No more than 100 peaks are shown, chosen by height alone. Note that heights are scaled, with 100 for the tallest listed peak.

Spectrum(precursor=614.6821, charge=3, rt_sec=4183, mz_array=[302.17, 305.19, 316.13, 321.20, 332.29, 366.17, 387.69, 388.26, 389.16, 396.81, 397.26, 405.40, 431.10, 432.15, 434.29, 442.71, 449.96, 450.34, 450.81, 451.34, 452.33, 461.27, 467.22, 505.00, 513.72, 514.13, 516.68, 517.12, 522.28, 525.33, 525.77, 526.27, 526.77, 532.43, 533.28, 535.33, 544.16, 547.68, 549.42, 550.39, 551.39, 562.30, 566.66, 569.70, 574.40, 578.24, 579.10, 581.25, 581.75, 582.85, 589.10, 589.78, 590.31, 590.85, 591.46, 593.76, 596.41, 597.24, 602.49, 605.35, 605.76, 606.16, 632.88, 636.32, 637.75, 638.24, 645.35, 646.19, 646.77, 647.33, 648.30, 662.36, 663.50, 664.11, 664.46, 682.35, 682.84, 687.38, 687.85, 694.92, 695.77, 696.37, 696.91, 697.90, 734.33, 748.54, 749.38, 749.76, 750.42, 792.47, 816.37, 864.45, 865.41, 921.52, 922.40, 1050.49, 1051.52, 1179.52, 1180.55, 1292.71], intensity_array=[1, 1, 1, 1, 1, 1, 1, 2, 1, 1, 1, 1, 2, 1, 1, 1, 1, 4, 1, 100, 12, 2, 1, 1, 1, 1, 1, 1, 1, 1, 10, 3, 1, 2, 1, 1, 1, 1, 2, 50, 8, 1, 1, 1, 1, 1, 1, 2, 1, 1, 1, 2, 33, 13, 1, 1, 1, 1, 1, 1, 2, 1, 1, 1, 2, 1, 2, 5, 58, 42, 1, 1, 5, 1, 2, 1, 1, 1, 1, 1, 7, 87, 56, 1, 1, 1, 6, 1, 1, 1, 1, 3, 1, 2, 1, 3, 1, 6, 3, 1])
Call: [+304.2071]-ETTIDGEELVK[+304.2071] (99%)
Elemental formula: C68[13C]14H138N14[15N]4O28 | Calculated monoisotopic mass: 1841.0279 Da | Precursor mass error: -1.9 ppm | Share of listed intensity explained: 67% | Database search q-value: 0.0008 | Source protein: Kinesin-like protein KIF11 (KIF11, P52732) | Position in protein: 247-257 | Observed mass: 1841.024 Da | Residues whose order the peaks leave open: E1-I4, G6-E7
Fragment ions:
ion	m/z
y1	451.34
y1 iso1	452.33
b7++	525.77
y2-H2O	532.43
y2-H2O iso1	533.28
y2	550.39
y2 iso1	551.39
b8-H2O++	581.25
b8++	590.31
b9++	646.77
y3	663.50
b10++	696.37
b4	749.38
b5	864.45
b5 iso1	865.41
b7	1050.49
b7 iso1	1051.52
b8	1179.52
b8 iso1	1180.55

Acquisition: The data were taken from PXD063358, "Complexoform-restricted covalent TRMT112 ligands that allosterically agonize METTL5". Sample source (organism): Homo sapiens. Sample details: strain: Ramos; material: cells; extract: streptavidin enrichment of probe-labelled proteins (protein-directed ABPP); method: TMT multiplex, MS3, Orbitrap; multiplexed conditions: DMSO or competitors FWG-1A, FWG-1B, FWG-2A, FWG-2B (50 µM, 3 h) followed by alkyne probes FWG-3A, FWG-3B, FWG-4A, FWG-4B (10 µM, 1 h); fraction: 04. Digestion was done with trypsin. Note that fragmentation was by CID. Low-resolution MS/MS; allow 0.5 m/z on fragment masses.